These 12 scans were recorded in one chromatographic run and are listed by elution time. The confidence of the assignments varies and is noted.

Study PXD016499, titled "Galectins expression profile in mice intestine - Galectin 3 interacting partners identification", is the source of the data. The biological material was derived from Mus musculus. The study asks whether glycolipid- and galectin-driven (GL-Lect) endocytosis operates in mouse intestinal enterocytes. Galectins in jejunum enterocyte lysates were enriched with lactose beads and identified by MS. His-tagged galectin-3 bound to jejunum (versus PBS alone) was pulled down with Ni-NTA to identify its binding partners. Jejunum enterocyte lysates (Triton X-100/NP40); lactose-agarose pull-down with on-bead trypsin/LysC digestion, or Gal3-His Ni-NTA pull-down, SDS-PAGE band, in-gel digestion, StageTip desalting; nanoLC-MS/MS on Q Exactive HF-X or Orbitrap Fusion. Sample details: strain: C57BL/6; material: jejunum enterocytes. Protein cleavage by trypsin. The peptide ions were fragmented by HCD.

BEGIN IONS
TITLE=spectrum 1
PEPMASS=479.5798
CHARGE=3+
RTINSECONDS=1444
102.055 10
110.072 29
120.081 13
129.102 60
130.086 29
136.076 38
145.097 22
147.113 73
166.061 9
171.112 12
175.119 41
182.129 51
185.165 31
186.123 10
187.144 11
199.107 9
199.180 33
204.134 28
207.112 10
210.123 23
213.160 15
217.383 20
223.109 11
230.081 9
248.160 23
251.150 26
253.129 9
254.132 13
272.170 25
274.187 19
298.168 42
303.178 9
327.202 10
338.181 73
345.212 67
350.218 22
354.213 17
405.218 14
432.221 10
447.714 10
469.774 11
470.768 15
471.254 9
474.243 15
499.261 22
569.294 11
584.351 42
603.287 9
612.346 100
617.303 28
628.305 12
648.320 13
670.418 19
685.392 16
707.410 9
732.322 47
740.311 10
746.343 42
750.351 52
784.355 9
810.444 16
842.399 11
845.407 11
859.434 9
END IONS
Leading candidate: no peptide assigned

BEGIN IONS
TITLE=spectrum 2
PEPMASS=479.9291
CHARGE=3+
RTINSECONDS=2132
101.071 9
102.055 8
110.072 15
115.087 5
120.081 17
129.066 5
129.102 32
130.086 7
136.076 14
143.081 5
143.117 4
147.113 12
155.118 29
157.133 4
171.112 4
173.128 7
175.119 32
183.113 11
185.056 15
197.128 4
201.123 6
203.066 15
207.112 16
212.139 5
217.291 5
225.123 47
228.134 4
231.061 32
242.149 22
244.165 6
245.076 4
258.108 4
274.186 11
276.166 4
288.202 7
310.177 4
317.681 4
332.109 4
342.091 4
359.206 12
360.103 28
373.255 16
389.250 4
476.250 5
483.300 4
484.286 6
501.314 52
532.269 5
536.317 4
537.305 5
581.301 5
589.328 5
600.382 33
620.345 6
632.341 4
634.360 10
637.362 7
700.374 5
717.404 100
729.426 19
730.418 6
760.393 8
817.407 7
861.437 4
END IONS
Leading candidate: KFAELQSPN(+0.98)KFK (75%)
Interpreted peaks: 717.404 -> b6 | 129.102 -> y1-H2O | 120.081 -> imm(F) | 359.206 -> b6 2+ | 147.113 -> y1 | 634.360 -> y5 | 101.071 -> imm(Q) | 102.055 -> imm(E) | 130.086 -> y1-NH3 | 537.305 -> y4 | 476.250 -> b4 | 700.374 -> b6-NH3 | 589.328 -> b5 | 317.681 -> y5 2+ | 276.166 -> b2

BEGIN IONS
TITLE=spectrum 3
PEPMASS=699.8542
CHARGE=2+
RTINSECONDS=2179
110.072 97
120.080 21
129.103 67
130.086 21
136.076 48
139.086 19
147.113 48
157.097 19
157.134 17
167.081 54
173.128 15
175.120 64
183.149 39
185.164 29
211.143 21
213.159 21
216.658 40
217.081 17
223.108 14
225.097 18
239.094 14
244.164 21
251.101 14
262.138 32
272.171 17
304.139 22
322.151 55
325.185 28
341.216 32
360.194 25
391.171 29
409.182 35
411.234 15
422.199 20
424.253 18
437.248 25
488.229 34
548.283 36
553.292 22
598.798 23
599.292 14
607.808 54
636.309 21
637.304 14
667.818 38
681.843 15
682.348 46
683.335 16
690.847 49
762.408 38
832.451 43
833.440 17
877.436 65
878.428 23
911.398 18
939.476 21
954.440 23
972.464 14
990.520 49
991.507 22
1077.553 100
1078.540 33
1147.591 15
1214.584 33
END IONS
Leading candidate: (+42.01)-AAHSIDTLGSASAR (75%)
Interpreted peaks: 1077.553 -> y11 | 110.072 -> imm(H) | 877.436 -> y9 | 175.120 -> y1 | 322.151 -> b3 | 607.808 -> y12 2+ | 167.081 -> b2-H2O | 990.520 -> y10 | 690.847 -> precursor-H2O 2+ | 762.408 -> y8 | 548.283 -> y6 | 409.182 -> b4 | 391.171 -> b4-H2O | 598.798 -> y12-H2O 2+ | 304.139 -> b3-H2O | 157.097 -> a2 | 225.097 -> int HS | 217.081 -> int DT | 599.292 -> y12-NH3 2+

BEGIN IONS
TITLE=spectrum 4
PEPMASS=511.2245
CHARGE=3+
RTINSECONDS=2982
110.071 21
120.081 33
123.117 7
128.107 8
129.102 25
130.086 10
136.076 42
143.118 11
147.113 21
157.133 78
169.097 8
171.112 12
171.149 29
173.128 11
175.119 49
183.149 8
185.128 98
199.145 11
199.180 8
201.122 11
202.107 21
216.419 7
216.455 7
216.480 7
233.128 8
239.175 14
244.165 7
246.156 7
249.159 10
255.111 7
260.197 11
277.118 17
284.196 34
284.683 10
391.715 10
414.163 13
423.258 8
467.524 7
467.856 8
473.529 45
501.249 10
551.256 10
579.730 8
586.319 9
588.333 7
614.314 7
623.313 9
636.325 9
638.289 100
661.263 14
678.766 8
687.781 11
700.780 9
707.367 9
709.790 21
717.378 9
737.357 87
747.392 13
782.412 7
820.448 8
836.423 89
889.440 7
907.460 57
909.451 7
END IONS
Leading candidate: LPYTEEEEQLSR with a calcium ion in place of two protons (+37.947 Da); the site is not settled (40%)
Interpreted peaks: 175.119 -> y1 | 473.529 -> y11 3+ | 136.076 -> imm(Y) | 709.790 -> y11 2+ | 661.263 -> y10 2+ | 700.780 -> y11-H2O 2+ | 183.149 -> a2 | 579.730 -> y9 2+ | 614.314 -> y5-H2O

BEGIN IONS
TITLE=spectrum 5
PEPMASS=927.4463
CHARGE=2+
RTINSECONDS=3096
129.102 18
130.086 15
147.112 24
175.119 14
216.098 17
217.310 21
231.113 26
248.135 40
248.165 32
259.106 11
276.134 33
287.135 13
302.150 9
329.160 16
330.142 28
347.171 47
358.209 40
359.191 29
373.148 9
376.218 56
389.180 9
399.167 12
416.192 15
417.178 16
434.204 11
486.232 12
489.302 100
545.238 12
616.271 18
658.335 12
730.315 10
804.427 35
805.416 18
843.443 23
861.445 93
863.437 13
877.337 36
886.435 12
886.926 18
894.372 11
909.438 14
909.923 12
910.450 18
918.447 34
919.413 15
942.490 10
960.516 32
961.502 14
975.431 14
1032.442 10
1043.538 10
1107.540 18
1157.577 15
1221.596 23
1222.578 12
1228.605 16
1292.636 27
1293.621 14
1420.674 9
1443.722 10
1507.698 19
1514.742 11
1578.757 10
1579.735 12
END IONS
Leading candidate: QFASQANM(+15.99)VGPW(+31.99)IQTK (90%)
Interpreted peaks: 489.302 -> y4 | 861.445 -> y7 | 376.218 -> y3 | 347.171 -> b3 | 358.209 -> y3-H2O | 248.135 -> a2 | 877.337 -> b8-NH3 | 804.427 -> y6 | 918.447 -> precursor-H2O 2+ | 276.134 -> b2 | 960.516 -> y8 | 248.165 -> y2 | 359.191 -> y3-NH3 | 330.142 -> b3-NH3 | 1292.636 -> y11 | 147.112 -> y1 | 1221.596 -> y10 | 843.443 -> y7-H2O | 1507.698 -> y13 | 1107.540 -> y9 | 129.102 -> y1-H2O | 616.271 -> b6-NH3 | 216.098 -> int SQ | 417.178 -> b4-NH3 | 329.160 -> b3-H2O | 416.192 -> b4-H2O | 130.086 -> y1-NH3 | 975.431 -> b9-H2O | 287.135 -> int ASQ | 545.238 -> b5-NH3 | 486.232 -> int GPW(+31.99)I | 259.106 -> b2-NH3 | 894.372 -> b8 | 434.204 -> b4 | 730.315 -> b7-NH3 | 1443.722 -> y13-CH4SO | 942.490 -> y8-H2O | 1578.757 -> y14 | 1032.442 -> b10-H2O | 373.148 -> int GPW(+31.99) | 1420.674 -> y12

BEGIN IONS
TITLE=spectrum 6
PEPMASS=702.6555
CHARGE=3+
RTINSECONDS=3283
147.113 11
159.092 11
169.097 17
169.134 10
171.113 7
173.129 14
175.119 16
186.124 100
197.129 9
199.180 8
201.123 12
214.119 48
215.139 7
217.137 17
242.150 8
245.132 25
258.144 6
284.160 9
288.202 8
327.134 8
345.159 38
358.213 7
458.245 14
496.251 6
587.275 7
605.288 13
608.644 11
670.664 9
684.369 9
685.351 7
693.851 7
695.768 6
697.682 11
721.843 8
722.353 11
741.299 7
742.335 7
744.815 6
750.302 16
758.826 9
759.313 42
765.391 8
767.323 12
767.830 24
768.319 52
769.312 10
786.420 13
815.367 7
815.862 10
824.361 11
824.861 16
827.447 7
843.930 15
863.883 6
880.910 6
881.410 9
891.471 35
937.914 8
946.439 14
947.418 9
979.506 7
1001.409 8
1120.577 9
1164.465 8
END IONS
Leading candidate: NVMLLPVGSADDGAHSQNEK with an aluminium ion in place of three protons (+23.958 Da); the site is not settled (40%)
Interpreted peaks: 186.124 -> a2 | 768.319 -> y15 2+ | 214.119 -> b2 | 759.313 -> y15-H2O 2+ | 345.159 -> b3 | 245.132 -> int ML | 217.137 -> int ML-CO | 824.861 -> y16 2+ | 458.245 -> b4 | 605.288 -> y5 | 147.113 -> y1 | 815.862 -> y16-H2O 2+ | 169.134 -> int PV-CO | 881.410 -> y17 2+ | 197.129 -> int PV | 937.914 -> y18-H2O 2+ | 587.275 -> y5-H2O | 258.144 -> y2-H2O

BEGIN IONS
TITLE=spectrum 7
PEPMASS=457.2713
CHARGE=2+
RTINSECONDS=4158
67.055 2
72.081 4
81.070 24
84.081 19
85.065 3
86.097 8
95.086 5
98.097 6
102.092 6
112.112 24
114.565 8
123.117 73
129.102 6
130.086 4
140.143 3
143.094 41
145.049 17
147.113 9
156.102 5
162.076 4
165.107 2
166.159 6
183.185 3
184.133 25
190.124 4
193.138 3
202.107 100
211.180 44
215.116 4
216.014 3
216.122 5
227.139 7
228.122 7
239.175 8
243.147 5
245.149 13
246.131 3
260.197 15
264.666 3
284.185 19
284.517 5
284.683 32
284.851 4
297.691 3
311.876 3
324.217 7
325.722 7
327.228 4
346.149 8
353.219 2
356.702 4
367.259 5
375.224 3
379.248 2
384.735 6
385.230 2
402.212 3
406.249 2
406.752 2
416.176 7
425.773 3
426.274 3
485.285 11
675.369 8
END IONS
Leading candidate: (+26.02)-VINSVDIK (65%)
Interpreted peaks: 211.180 -> a2 | 84.081 -> imm(K-NH3) | 260.197 -> y2 | 147.113 -> y1 | 239.175 -> b2 | 675.369 -> y6 | 86.097 -> imm(L/I) | 129.102 -> y1-H2O | 98.097 -> a1 | 130.086 -> y1-NH3 | 72.081 -> imm(V) | 375.224 -> y3 | 353.219 -> b3

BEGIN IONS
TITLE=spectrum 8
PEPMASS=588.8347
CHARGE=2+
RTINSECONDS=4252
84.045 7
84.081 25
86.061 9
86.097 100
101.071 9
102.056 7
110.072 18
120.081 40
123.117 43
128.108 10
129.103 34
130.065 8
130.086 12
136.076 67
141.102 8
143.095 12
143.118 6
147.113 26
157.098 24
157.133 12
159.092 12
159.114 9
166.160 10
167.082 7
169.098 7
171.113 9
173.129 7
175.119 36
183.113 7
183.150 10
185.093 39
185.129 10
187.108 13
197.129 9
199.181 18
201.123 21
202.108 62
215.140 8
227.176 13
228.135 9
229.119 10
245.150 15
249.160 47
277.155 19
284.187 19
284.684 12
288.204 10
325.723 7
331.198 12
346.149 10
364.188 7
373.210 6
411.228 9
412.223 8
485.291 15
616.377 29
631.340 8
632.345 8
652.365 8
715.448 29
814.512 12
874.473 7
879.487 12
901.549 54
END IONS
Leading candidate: (+42.01)-AAINLIQYTK (60%)
Interpreted peaks: 86.097 -> imm(L/I) | 136.076 -> imm(Y) | 185.093 -> b2 | 129.103 -> y1-H2O | 147.113 -> y1 | 84.081 -> imm(K-NH3) | 157.098 -> a2 | 130.086 -> y1-NH3 | 879.487 -> y7 | 411.228 -> y3 | 101.071 -> imm(Q) | 86.061 -> a1 | 652.365 -> y5 | 412.223 -> b4 | 84.045 -> imm(Q-NH3) | 167.082 -> b2-H2O

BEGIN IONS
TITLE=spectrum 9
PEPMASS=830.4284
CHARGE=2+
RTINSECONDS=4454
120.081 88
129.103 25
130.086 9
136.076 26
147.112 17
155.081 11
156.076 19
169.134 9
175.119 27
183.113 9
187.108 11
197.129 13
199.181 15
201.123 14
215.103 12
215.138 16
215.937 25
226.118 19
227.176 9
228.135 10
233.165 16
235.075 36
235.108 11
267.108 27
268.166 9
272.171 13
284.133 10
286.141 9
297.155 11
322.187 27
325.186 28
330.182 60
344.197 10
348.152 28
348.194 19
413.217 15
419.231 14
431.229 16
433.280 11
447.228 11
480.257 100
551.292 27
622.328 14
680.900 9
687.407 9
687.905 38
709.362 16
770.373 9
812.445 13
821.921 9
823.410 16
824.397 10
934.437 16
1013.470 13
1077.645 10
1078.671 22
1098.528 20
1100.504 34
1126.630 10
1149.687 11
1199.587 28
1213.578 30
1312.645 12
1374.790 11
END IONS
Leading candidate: LSFITFQNSAAPVQH (99%)
Interpreted peaks: 480.257 -> y4 | 120.081 -> imm(F) | 330.182 -> b3-H2O | 325.186 -> int PVQ | 1199.587 -> y11 | 551.292 -> y5 | 267.108 -> y2-NH3 | 1098.528 -> y10 | 348.194 -> b3 | 156.076 -> y1 | 215.138 -> int IT | 709.362 -> y7 | 823.410 -> y8 | 934.437 -> y9-NH3 | 622.328 -> y6 | 201.123 -> b2 | 197.129 -> int PV | 1312.645 -> y12 | 235.108 -> int SF | 228.135 -> int VQ | 284.133 -> y2 | 268.166 -> int APV | 821.921 -> precursor-NH3 2+ | 169.134 -> int PV-CO | 183.113 -> b2-H2O

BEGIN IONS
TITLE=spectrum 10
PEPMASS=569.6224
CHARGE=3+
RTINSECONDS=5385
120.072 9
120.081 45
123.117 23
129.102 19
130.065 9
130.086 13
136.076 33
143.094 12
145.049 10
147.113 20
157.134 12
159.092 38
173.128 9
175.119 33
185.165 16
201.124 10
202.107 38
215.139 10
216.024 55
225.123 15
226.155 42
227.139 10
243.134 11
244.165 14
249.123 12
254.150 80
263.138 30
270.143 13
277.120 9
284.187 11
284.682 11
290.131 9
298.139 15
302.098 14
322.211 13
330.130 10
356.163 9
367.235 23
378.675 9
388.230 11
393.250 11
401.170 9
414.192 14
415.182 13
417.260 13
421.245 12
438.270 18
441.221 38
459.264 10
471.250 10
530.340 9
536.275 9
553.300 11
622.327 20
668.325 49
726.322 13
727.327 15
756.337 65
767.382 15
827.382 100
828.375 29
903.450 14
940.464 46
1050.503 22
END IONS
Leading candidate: (+26.02)-INLADDVLAWEHER (90%)
Interpreted peaks: 827.382 -> y6 | 254.150 -> b2 | 756.337 -> y5 | 668.325 -> b6 | 940.464 -> y7 | 226.155 -> a2 | 159.092 -> imm(W) | 441.221 -> y3 | 175.119 -> y1 | 367.235 -> b3 | 438.270 -> b4 | 767.382 -> b7 | 302.098 -> int ADD | 414.192 -> y6 2+ | 415.182 -> int LADD | 421.245 -> b4-NH3 | 553.300 -> b5 | 330.130 -> int DDV | 536.275 -> b5-NH3 | 277.120 -> y4-NH3 2+ | 378.675 -> y5 2+

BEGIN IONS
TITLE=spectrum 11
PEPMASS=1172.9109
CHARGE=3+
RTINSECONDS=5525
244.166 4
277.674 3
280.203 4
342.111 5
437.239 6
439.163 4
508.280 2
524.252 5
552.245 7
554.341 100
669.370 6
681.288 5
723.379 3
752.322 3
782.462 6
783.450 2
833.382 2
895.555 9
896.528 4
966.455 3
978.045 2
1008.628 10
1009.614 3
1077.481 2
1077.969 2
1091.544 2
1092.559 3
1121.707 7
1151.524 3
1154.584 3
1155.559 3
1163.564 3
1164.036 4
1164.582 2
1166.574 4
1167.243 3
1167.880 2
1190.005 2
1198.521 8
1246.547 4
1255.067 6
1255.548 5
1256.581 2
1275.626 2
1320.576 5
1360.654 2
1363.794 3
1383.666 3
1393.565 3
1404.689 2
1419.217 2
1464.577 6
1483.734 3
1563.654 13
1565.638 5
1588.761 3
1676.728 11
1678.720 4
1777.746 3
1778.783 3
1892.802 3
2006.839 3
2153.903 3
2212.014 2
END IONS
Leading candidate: C(+39.99)TPPIEASQC(+57.02)HEAVLTDNFNQLLLLDPPGKR (70%)
Interpreted peaks: 554.341 -> y5 | 1563.654 -> b14 | 1676.728 -> b15 | 1008.628 -> y9 | 1198.521 -> b21 2+ | 1121.707 -> y10 | 552.245 -> b5 | 669.370 -> y6 | 782.462 -> y7 | 1255.067 -> b22 2+ | 1464.577 -> b13 | 437.239 -> int PPIE | 524.252 -> a5 | 681.288 -> b6 | 342.111 -> b3 | 439.163 -> b4 | 1246.547 -> b22-NH3 2+ | 1892.802 -> b17 | 752.322 -> b7 | 1363.794 -> y12 | 2153.903 -> b19 | 277.674 -> y5 2+ | 1167.243 -> precursor-NH3 3+ | 2006.839 -> b18 | 1393.565 -> b12 | 1077.481 -> b19 2+ | 1190.005 -> b21-NH3 2+

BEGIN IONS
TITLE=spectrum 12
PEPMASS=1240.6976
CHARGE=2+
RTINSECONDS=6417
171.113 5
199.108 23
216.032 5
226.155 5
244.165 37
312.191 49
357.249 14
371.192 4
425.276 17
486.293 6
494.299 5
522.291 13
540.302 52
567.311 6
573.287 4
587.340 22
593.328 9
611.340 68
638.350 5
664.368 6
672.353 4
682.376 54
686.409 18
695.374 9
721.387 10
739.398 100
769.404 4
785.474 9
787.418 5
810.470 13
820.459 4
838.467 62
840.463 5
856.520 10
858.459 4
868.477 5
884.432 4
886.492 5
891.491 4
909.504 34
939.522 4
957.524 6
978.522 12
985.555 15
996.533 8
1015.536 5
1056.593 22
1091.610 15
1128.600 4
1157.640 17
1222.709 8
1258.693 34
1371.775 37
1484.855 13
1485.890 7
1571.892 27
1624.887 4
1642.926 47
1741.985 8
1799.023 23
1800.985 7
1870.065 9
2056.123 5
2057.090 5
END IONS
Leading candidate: (+26.02)-TALLDAAGVASLLTTAEAVVTEIPK (90%)
Interpreted peaks: 739.398 -> b8 | 611.340 -> b6 | 838.467 -> b9 | 682.376 -> b7 | 540.302 -> b5 | 312.191 -> b3 | 1642.926 -> y16 | 244.165 -> y2 | 1371.775 -> y13 | 1258.693 -> y12 | 909.504 -> b10 | 1571.892 -> y15 | 1799.023 -> y18 | 199.108 -> b2 | 1056.593 -> y10 | 587.340 -> y5 | 686.409 -> y6 | 425.276 -> b4 | 1157.640 -> y11 | 1091.610 -> b12-H2O | 985.555 -> y9 | 357.249 -> y3 | 1484.855 -> y14 | 810.470 -> a9 | 522.291 -> b5-H2O | 978.522 -> b11-H2O | 856.520 -> y8 | 721.387 -> b8-H2O | 593.328 -> b6-H2O | 785.474 -> y7 | 1870.065 -> y19 | 1222.709 -> b13 | 1741.985 -> y17 | 996.533 -> b11 | 664.368 -> b7-H2O | 486.293 -> y4 | 171.113 -> a2 | 2056.123 -> y21 | 226.155 -> y2-H2O | 820.459 -> b9-H2O | 891.491 -> b10-H2O | 1624.887 -> b17 | 371.192 -> int LDAA